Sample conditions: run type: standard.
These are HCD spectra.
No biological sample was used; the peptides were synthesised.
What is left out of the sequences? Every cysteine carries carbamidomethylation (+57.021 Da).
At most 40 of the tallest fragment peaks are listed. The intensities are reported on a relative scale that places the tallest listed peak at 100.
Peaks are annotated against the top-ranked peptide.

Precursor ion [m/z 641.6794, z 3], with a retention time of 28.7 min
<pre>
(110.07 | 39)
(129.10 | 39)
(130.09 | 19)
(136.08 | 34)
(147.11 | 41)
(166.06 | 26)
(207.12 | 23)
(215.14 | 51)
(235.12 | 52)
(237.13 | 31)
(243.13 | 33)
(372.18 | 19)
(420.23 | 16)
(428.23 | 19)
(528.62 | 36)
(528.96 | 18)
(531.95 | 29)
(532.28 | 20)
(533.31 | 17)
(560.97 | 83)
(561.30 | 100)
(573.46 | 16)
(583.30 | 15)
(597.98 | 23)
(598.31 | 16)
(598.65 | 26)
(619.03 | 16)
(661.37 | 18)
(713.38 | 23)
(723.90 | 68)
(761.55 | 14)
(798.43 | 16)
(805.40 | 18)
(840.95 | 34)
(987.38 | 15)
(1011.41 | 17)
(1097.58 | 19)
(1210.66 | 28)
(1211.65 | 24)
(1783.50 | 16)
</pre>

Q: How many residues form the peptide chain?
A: 16 residues.

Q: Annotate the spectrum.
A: y1+ at 147.11, y3+ at 420.23, y4+ at 533.31, y5+ at 661.37, y6+ at 798.43, y7++ at 428.23, y9+ at 1097.58, y10+ at 1210.66, y12++ at 723.90, y13+++ at 528.62, y14++ at 840.95, y14+++ at 560.97, b2+ at 243.13, b6+ at 713.38, y1-H2O+ at 129.10, y1-NH3+ at 130.09, a2+ at 215.14, imm. H at 110.07, y14+++ isotope at 561.30

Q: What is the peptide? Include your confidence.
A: LEPHHVILEGHQLCLK
Posterior probability: 0.99